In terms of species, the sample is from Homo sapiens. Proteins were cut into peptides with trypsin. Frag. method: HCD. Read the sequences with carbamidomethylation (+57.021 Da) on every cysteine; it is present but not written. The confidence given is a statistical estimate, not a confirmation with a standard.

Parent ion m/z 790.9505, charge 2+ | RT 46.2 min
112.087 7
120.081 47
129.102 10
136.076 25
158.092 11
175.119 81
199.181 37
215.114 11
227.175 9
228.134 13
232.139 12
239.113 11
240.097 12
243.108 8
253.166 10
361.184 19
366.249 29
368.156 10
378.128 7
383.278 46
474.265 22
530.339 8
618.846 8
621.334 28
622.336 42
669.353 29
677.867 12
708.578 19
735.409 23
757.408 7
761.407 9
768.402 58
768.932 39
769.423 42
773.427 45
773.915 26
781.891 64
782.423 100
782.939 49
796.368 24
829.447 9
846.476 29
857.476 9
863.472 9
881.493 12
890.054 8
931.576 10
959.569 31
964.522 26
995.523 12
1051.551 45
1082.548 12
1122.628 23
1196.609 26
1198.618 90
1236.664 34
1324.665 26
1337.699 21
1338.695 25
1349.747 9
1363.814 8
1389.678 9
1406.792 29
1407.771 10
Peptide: LLRFSTQIYNLGR 0.99
Elemental formula: C72H117N21O19
Calculated monoisotopic mass: 1579.8835 Da
Explained intensity: 59%
Bond coverage: 11 of 12
Protein: Lysyl oxidase homolog 4 (LOXL4, Q96JB6)
Location: 581-593
Protein's organism: Homo sapiens
Neutral mass: 1579.886 Da
Annotation: 782.42 -> prec-NH3^2, 1198.62 -> y10, 175.12 -> y1, 120.08 -> immonium F, 383.28 -> b3, 1051.55 -> y9, 622.34 -> y5, 199.18 -> a2, 1236.66 -> b10, 959.57 -> b8, 669.35 -> y11-NH3^2, 846.48 -> b7, 1406.79 -> b12, 366.25 -> b3-NH3, 964.52 -> y8, 136.08 -> immonium Y, 1338.70 -> y11-NH3+i, 1122.63 -> b9, 735.41 -> y6, 1337.70 -> y11-NH3, 228.13 -> int NL, 677.87 -> y11^2, 232.14 -> y2, 215.11 -> y2-NH3, 158.09 -> y1-NH3, 931.58 -> a8, 863.47 -> y7, 227.18 -> b2, 1349.75 -> b11, 829.45 -> b7-NH3, 618.85 -> b10^2, 530.34 -> b4, 112.09 -> immonium R-NH3